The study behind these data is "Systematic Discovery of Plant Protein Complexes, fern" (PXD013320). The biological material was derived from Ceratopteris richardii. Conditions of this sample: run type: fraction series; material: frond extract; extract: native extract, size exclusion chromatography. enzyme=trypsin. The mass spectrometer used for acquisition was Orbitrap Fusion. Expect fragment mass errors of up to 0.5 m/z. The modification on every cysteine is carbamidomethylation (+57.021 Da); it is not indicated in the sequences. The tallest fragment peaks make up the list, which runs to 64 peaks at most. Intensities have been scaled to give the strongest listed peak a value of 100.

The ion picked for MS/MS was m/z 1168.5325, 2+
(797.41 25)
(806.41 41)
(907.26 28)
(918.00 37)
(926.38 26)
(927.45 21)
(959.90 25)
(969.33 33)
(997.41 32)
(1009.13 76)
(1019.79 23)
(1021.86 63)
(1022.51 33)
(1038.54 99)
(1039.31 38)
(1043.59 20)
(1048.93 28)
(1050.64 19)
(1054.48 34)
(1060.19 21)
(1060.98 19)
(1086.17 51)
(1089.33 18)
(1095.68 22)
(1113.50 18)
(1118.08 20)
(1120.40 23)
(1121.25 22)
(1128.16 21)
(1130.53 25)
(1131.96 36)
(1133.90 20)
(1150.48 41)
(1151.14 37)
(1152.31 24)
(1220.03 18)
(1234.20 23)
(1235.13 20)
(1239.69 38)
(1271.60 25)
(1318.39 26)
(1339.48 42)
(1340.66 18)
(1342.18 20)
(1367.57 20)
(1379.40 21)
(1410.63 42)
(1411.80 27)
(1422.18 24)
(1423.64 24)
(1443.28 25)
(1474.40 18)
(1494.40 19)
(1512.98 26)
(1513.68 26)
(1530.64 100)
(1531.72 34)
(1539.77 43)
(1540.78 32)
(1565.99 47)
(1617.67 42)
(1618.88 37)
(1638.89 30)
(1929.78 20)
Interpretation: GPNGDAWVEAGGQQYSPSQIGAF (0.90)
Chemical formula: C103H146N28O35
Cleavages seen: 9 of 22
Observed mass: 2335.050 Da
Peptide ends: one end was not made by the enzyme
Labelled peaks: b15 1530.64, y15 1539.77, y13 1339.48, b16 1617.67, y14 1410.63, y8 806.41, b15 M+1 1531.72, b11 1054.48, y9 969.33, y15 M+1 1540.78, b10 997.41, y16 1638.89, y14 M+1 1411.80, b9 926.38, b15-NH3 1513.68, b8 797.41, b19 1929.78, b14 1367.57, y13 M+1 1340.66